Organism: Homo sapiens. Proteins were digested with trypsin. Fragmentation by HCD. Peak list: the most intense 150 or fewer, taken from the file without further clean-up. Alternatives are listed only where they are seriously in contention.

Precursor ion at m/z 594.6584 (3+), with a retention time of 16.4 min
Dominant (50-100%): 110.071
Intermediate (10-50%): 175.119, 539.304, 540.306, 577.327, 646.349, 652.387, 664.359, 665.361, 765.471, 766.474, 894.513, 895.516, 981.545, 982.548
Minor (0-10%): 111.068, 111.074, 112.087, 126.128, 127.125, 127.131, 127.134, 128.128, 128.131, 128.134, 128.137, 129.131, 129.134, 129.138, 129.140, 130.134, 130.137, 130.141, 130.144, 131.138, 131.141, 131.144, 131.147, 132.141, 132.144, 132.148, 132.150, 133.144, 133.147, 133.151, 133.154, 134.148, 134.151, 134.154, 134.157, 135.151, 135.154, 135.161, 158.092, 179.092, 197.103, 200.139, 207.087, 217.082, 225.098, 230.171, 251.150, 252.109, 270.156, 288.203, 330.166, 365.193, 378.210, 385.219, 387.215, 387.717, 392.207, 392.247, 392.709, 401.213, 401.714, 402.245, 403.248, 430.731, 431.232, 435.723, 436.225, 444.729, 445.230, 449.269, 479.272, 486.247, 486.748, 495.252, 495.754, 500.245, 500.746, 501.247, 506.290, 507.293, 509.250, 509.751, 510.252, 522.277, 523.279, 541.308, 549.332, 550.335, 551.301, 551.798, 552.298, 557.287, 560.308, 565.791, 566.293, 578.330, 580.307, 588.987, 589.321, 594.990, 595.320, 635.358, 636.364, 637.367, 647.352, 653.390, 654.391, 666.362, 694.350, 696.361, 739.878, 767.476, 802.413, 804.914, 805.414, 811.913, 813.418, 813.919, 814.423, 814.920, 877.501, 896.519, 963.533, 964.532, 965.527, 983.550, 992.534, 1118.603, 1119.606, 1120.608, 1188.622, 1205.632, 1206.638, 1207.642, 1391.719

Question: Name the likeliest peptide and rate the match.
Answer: [TMTpro]-SGGASHSELIHNLR
Certainty: 0.99
Alternatives: -

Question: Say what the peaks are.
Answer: 110.07 is H immonium, 111.07 is H immonium+i, 112.09 is R-NH3 immonium, 126.13 is reporter ion, 127.13 is reporter ion, 127.13 is reporter ion, 127.13 is reporter ion, 128.13 is reporter ion, 128.13 is reporter ion, 128.13 is reporter ion, 128.14 is reporter ion, 129.13 is reporter ion, 129.13 is reporter ion, 129.14 is reporter ion, 129.14 is reporter ion, 130.13 is reporter ion, 130.14 is reporter ion, 130.14 is reporter ion, 130.14 is reporter ion, 131.14 is reporter ion, 131.14 is reporter ion, 131.14 is reporter ion, 131.15 is reporter ion, 132.14 is reporter ion, 132.14 is reporter ion, 132.15 is reporter ion, 132.15 is reporter ion, 133.14 is reporter ion, 133.15 is reporter ion, 133.15 is reporter ion, 133.15 is reporter ion, 134.15 is reporter ion, 134.15 is reporter ion, 134.15 is reporter ion, 134.16 is reporter ion, 135.15 is reporter ion, 135.15 is reporter ion, 135.16 is reporter ion, 158.09 is y1-NH3, 175.12 is y1, 197.10 is int. SH-CO, 207.09 is int. SH-H2O, 217.08 is int. SE, 225.10 is int. SH, 251.15 is int. IH, 252.11 is int. HN, 270.16 is y4^2, 288.20 is y2, 330.17 is int. SEL, 365.19 is int. IHN, 385.22 is y3-NH3, 392.21 is b6-H2O^2, 392.25 is b1, 392.71 is b6-H2O^2+i, 401.21 is b6^2, 401.71 is b6^2+i, 402.25 is y3, 403.25 is y3+i, 435.72 is b7-H2O^2, 436.23 is b7-H2O^2+i, 444.73 is b7^2, 445.23 is b7^2+i, 449.27 is b2, 500.25 is b8-H2O^2, 500.75 is b8-H2O^2+i, 501.25 is b8-H2O^2+2i, 506.29 is b3, 507.29 is b3+i, 509.25 is b8^2, 509.75 is b8^2+i, 510.25 is b8^2+2i, 522.28 is y4-NH3, 523.28 is y4-NH3+i, 539.30 is y4, 540.31 is y4+i, 541.31 is y4+2i, 549.33 is a4, 550.34 is a4+i, 565.79 is b9^2, 566.29 is b9^2+i, 577.33 is b4, 578.33 is b4+i, 635.36 is y5-NH3, 636.36 is a5, 637.37 is a5+i, 646.35 is b5-H2O, 647.35 is b5-H2O+i, 652.39 is y5, 653.39 is y5+i, 654.39 is y5+2i, 664.36 is b5, 665.36 is b5+i, 666.36 is b5+2i, 765.47 is y6, 894.51 is y7, 963.53 is y8-H2O, 981.55 is y8, 1118.60 is y9, 1205.63 is y10

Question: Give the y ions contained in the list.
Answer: y1, y2, y3, y4, y5, y6, y7, y8, y9 and y10.